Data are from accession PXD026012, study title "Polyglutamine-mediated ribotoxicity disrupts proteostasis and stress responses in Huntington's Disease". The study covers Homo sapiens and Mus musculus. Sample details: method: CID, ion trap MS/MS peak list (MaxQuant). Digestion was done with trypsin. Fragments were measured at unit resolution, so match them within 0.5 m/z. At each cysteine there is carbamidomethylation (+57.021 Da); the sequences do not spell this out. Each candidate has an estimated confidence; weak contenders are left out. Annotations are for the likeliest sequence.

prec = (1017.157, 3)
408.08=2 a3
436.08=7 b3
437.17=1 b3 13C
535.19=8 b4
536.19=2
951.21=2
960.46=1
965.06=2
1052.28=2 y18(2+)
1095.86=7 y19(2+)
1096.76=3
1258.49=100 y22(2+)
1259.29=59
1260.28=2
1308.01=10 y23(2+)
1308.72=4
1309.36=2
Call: [Carbamyl]-DNYVPEVSALDQEIIEVDPDTKEM[Oxidation]LK - 0.35; or anything else - 0.65
Precursor neutral mass: 3048.449 Da